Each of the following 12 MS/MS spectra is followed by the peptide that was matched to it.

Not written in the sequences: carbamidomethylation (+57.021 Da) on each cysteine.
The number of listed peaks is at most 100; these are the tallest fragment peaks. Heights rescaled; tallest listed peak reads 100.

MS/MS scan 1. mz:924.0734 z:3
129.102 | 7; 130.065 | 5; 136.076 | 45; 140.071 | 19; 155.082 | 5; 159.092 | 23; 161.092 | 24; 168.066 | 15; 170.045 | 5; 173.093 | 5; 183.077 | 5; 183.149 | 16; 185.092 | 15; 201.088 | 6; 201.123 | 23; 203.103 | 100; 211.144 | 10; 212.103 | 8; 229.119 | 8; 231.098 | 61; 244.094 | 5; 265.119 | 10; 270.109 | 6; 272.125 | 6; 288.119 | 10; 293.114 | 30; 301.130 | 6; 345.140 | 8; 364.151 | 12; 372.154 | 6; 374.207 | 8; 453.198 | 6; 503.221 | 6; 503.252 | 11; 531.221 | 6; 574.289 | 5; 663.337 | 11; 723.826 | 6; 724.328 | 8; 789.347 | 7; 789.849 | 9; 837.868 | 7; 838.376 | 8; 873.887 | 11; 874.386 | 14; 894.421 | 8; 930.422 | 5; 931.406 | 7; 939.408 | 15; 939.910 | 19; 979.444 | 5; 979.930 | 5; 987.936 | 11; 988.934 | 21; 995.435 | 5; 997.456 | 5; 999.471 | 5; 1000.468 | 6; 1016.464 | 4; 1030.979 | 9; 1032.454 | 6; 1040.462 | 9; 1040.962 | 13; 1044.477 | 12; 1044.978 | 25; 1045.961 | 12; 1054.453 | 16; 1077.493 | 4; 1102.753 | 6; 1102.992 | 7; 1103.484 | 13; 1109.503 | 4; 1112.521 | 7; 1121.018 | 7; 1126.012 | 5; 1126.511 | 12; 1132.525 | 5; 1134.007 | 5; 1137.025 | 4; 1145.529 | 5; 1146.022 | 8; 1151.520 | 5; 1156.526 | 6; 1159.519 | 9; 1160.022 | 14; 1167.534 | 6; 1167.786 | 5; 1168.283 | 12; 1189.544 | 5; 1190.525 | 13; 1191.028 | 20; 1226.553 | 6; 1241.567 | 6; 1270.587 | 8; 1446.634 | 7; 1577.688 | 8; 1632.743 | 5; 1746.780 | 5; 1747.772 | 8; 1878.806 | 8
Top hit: TEGGWSCSLAEYIRHNDMPIYEAA
Chance of being right: 0.90
Other possibilities: n/a
Modifications: only the fixed ones
Chemical formula: C120H176N32O40S2
Theoretical neutral mass: 2769.2163 Da
Error: -6.5 ppm
Termini: one end was not made by the enzyme
Marked peaks:
136.076 imm. Y
159.092 imm. W
161.092 y2
203.103 a2
231.098 b2
244.094 internal EGG
270.109 b3-18
272.125 y3-18
288.119 b3
301.130 internal GGW
345.140 b4
364.151 internal AEY
374.207 internal PIY
453.198 y4
503.252 internal PIYE
531.221 b5
574.289 internal PIYEA
663.337 y6
979.930 b17-18^2
988.934 b17^2
1054.453 b18^2
1159.519 b20^2
1160.022 b20^2 13C
1747.772 b15

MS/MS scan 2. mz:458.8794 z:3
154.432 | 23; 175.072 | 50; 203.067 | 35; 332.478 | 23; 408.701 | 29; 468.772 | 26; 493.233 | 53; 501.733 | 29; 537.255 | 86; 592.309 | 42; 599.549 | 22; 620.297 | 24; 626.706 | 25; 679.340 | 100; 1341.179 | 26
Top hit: DSVAGEHSVSGRSS
Chance of being right: 0.99
Other possibilities: n/a
Modifications: none
Chemical formula: C53H87N19O24
Theoretical neutral mass: 1373.6171 Da
Error: -0.6 ppm
Termini: one end was not made by the enzyme
Marked peaks:
175.072 a2
203.067 b2
408.701 y8^2
493.233 y5
501.733 y10^2
537.255 y11^2
592.309 y6
679.340 y7

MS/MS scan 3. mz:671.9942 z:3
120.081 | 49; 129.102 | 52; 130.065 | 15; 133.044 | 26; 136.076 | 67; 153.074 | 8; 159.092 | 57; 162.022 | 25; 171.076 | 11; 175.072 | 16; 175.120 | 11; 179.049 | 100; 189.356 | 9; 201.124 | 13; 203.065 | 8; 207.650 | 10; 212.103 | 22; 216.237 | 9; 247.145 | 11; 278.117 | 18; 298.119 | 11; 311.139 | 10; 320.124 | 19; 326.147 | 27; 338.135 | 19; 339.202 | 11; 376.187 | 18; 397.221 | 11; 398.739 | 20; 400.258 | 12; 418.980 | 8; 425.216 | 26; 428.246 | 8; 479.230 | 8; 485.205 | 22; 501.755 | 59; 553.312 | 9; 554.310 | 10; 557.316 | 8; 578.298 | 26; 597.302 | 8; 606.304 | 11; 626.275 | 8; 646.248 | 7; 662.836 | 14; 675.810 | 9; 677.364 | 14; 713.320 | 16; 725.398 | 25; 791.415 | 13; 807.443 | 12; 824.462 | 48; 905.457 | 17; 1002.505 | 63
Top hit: SSYFVEWIPNNVKTAVC
Chance of being right: 0.99
Other possibilities: n/a
Modifications: only the fixed ones
Chemical formula: C92H136N22O27S
Theoretical neutral mass: 2012.9666 Da
Error: -2.9 ppm
Termini: one end was not made by the enzyme
Marked peaks:
120.081 imm. F
133.044 imm. C(cam)
136.076 imm. Y
159.092 imm. W
175.072 b2
179.049 y1
212.103 internal PN
247.145 internal FV
278.117 y2
311.139 internal YF
320.124 b3-18
326.147 internal PNN
338.135 b3
376.187 internal FVE
400.258 internal VKTA
425.216 internal PNNV
485.205 b4
501.755 y9^2
553.312 internal PNNVK
578.298 y5
677.364 y6
713.320 b6
791.415 y7
905.457 y8
1002.505 y9

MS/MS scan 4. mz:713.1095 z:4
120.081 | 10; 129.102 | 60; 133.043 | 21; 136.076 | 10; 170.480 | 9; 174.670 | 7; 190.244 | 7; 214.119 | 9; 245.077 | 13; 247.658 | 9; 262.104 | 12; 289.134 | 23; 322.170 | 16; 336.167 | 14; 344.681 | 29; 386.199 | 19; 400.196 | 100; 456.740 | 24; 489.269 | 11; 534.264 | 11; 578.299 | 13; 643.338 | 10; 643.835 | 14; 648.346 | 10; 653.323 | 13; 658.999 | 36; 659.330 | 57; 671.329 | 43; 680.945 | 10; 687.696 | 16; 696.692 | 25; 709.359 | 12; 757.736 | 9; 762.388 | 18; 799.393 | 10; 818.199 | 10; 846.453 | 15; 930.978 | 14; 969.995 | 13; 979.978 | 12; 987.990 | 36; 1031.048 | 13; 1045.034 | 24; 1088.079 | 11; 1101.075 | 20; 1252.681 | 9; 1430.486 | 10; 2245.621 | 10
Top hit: DRVYHQLMGHRPQLENLLCKVNE
Chance of being right: 0.90
Other possibilities: n/a
Modifications: only the fixed ones
Chemical formula: C122H197N39O36S2
Theoretical neutral mass: 2848.4225 Da
Error: -4.8 ppm
Termini: one end was not made by the enzyme
Marked peaks:
133.043 imm. C(cam)
136.076 imm. Y
214.119 internal VN
245.077 y2-17
262.104 y2
289.134 internal CK
336.167 b5^2
400.196 b6^2
456.740 b7^2
489.269 y4
534.264 b4
643.338 a5
653.323 b5-18
658.999 b16^3
659.330 b16^3 13C
671.329 b5
696.692 b17^3
762.388 y6
799.393 b6
930.978 b15^2
987.990 b16^2
1101.075 b18^2

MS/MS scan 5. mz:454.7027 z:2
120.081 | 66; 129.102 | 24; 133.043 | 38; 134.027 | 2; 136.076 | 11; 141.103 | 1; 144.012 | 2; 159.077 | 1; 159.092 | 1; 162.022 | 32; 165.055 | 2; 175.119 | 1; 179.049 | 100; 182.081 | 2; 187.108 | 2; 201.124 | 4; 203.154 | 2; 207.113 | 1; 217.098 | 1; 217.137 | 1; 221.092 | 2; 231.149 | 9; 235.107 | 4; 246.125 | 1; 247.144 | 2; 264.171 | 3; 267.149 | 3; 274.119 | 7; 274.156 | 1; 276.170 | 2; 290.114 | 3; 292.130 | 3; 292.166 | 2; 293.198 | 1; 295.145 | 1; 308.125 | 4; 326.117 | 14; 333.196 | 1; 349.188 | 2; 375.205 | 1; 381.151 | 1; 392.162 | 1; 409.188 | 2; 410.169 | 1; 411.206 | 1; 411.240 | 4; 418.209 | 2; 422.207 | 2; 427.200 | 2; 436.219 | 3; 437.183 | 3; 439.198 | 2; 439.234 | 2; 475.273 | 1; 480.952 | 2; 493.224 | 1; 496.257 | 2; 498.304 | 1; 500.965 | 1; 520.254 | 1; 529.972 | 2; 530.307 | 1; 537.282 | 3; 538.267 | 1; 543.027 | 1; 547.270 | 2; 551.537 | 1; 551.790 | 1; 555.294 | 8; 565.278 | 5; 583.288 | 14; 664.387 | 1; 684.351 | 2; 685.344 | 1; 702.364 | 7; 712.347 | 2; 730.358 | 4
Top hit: KYGSFFC
Chance of being right: 0.99
Other possibilities: n/a
Modifications: only the fixed ones
Chemical formula: C43H57N9O11S
Theoretical neutral mass: 907.3898 Da
Error: +1.1 ppm
Termini: one end was not made by the enzyme
Marked peaks:
120.081 imm. F
133.043 imm. C(cam)
136.076 imm. Y
179.049 y1
207.113 internal SF-28
217.098 internal SF-18
221.092 internal YG
235.107 internal SF
264.171 a2
267.149 internal FF-28
274.119 internal GSF-18
274.156 b2-18
290.114 internal YGS-18
292.130 internal GSF
292.166 b2
295.145 internal FF
308.125 internal YGS
326.117 y2
349.188 b3
418.209 b4-18
436.219 b4
439.198 internal GSFF
555.294 a5
565.278 b5-18
583.288 b5
702.364 a6
712.347 b6-18
730.358 b6

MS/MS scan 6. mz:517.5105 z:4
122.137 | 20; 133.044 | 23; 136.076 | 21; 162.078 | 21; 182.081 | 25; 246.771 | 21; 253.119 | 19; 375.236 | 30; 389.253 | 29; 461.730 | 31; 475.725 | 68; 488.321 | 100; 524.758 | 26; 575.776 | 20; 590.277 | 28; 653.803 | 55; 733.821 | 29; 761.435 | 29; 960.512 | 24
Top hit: TTRHTTDHPMQCILTRV
Chance of being right: 0.90
Other possibilities: n/a
Modifications: only the fixed ones
Chemical formula: C85H143N29O27S2
Theoretical neutral mass: 2066.0150 Da
Error: -1.0 ppm
Termini: one end was not made by the enzyme
Marked peaks:
133.044 imm. C(cam)
375.236 y3
475.725 b8^2
488.321 y4
653.803 b11^2
733.821 b12^2
761.435 y6

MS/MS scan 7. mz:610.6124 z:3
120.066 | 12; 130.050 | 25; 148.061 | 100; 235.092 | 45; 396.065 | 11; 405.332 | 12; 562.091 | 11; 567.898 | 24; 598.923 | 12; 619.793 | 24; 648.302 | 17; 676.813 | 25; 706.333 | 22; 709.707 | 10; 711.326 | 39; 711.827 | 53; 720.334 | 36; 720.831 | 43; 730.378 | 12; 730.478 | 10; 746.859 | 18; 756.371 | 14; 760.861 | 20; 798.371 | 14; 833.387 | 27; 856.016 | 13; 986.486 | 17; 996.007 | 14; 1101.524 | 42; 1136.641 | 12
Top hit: DGSTLRTSPADHGGSVGSE
Chance of being right: 0.90
Other possibilities: n/a
Modifications: none
Chemical formula: C72H116N24O32
Theoretical neutral mass: 1828.8187 Da
Error: -1.8 ppm
Termini: one end was not made by the enzyme
Marked peaks:
130.050 y1-18
148.061 y1
235.092 y2
619.793 b12^2
648.302 b13^2
676.813 b14^2
711.326 b15-18^2
711.827 b15-18^2 13C
720.334 b15^2
720.831 b15^2 13C
760.861 b16-18^2
798.371 b17^2
833.387 b18-17^2
986.486 b10
1101.524 b11

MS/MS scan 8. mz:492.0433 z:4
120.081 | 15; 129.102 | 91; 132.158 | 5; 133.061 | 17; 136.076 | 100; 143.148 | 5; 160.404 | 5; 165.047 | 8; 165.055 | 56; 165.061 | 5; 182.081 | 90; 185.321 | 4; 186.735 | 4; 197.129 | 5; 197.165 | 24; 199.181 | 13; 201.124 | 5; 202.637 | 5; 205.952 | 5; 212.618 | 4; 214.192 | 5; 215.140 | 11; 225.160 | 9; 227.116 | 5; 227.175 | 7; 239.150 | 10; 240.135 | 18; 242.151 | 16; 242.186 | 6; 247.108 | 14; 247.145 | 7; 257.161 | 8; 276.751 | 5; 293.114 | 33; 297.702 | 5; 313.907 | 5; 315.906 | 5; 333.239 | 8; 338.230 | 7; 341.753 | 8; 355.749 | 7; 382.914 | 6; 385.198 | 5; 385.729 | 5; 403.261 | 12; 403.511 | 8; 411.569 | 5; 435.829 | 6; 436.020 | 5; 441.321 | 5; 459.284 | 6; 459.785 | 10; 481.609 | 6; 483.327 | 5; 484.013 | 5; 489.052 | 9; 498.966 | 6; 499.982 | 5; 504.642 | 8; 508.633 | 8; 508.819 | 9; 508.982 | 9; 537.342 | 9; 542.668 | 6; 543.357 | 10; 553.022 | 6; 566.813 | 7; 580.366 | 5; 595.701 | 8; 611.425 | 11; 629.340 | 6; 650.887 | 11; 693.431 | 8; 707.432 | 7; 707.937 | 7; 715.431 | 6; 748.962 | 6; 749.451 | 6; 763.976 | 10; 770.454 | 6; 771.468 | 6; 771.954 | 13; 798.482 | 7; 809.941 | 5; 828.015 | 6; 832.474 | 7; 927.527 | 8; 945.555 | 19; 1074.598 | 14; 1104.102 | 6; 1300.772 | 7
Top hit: KIIQKVFASRKELLEY
Chance of being right: 0.90
Other possibilities: n/a
Modifications: none
Chemical formula: C92H153N23O24
Theoretical neutral mass: 1964.1459 Da
Error: -0.9 ppm
Termini: one end was not made by the enzyme
Marked peaks:
120.081 imm. F
136.076 imm. Y
182.081 y1
214.192 a2
225.160 b2-17
242.186 b2
293.114 y2-18
297.702 b5-17^2
355.749 b6^2
483.327 b4
611.425 b5
771.468 b13^2
828.015 b14^2

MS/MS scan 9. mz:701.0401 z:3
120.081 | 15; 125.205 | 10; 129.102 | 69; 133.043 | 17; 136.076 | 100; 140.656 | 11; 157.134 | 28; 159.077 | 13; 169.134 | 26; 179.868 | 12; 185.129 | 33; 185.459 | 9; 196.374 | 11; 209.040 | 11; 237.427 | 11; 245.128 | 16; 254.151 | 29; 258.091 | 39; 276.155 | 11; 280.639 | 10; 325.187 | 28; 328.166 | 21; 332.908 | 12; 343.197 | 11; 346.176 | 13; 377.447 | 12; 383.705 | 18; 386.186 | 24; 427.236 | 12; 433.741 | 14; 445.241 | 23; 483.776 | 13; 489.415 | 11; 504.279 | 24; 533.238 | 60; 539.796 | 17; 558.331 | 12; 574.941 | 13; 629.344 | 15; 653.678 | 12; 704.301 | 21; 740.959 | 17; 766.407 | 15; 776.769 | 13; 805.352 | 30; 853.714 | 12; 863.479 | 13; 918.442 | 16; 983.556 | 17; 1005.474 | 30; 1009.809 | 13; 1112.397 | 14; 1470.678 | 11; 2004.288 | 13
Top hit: LASAPVPFTVLSLTGNPCKE
Chance of being right: 0.90
Other possibilities: n/a
Modifications: only the fixed ones
Chemical formula: C94H153N23O29S
Theoretical neutral mass: 2100.0925 Da
Error: +2.8 ppm
Termini: one end was not made by the enzyme
Marked peaks:
120.081 imm. F
133.043 imm. C(cam)
157.134 a2
185.129 b2
254.151 b3-18
276.155 y2
325.187 b4-18
328.166 internal PFT-18
343.197 b4
346.176 internal PFT
386.186 internal PCK
445.241 internal VPFT
533.238 y4
558.331 internal PFTVL
704.301 y6
805.352 y7
918.442 y8
983.556 b10
1005.474 y9

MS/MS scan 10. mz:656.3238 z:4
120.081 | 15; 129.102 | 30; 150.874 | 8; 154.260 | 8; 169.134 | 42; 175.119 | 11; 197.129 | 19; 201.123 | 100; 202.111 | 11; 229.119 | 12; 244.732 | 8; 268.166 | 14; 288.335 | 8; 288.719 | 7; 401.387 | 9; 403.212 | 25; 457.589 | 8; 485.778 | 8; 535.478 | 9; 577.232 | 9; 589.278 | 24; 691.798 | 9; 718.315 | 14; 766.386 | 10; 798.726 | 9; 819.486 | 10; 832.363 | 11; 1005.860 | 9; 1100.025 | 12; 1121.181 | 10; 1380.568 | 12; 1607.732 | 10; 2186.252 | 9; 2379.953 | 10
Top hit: DLPVAEVYKKVWCTTNEGEPMR
Chance of being right: 0.90
Other possibilities: n/a
Modifications: only the fixed ones
Chemical formula: C115H180N30O36S2
Theoretical neutral mass: 2621.2618 Da
Error: +1.6 ppm
Termini: one end was not made by the enzyme
Marked peaks:
169.134 internal PV-28
175.119 y1
197.129 internal PV
201.123 a2
202.111 y3^2
229.119 b2
268.166 internal PVA
403.212 y3
589.278 y5
718.315 y6
798.726 y20^3
832.363 y7
1380.568 y11
1607.732 y13

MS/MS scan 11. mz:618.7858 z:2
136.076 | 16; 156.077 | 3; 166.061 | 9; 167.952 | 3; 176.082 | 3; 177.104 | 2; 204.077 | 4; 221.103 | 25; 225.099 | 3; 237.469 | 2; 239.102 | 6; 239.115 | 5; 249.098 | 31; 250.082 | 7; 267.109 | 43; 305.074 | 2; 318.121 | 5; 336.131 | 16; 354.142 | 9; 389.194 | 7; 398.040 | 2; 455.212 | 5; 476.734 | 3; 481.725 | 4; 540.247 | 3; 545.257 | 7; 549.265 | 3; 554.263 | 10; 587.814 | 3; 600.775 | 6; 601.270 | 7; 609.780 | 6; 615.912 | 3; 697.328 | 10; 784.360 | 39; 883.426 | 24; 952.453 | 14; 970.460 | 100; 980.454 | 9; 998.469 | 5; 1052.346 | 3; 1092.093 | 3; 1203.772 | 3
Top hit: EHSVSGRSSAYG
Chance of being right: 0.99
Other possibilities: n/a
Modifications: none
Chemical formula: C50H77N17O20
Theoretical neutral mass: 1235.5531 Da
Error: +3.2 ppm
Termini: one end was not made by the enzyme
Marked peaks:
136.076 imm. Y
225.099 internal HS
239.102 y2
239.115 a2
249.098 b2-18
267.109 b2
336.131 b3-18
354.142 b3
455.212 b9-18^2
540.247 b5
545.257 y11-18^2
554.263 y11^2
609.780 parent-18^2
697.328 y7
784.360 y8
883.426 y9
952.453 y10-18
970.460 y10
980.454 b10-18
998.469 b10

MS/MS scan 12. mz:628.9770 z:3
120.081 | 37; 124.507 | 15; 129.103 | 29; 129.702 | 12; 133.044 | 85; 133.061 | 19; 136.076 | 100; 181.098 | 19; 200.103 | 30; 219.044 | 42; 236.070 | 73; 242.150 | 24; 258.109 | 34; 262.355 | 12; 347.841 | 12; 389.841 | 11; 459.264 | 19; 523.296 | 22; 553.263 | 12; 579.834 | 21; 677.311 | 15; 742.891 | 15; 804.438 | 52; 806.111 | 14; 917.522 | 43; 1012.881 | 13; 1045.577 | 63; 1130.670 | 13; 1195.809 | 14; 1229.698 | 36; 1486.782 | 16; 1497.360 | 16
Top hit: ASVNRYILQLAQEYCG
Chance of being right: 0.90
Other possibilities: n/a
Modifications: only the fixed ones
Chemical formula: C82H129N23O26S
Theoretical neutral mass: 1883.9200 Da
Error: -5.7 ppm
Termini: one end was not made by the enzyme
Marked peaks:
133.044 imm. C(cam)
136.076 imm. Y
200.103 internal AQ
236.070 y2
242.150 internal LQ
258.109 internal QE
459.264 b8^2
523.296 b9^2
579.834 b10^2
804.438 b7
917.522 b8
1045.577 b9
1229.698 b11
1486.782 b13

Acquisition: Protein cleavage by Asp-N. Instrument = Orbitrap Exploris 480; fragmentation = HCD.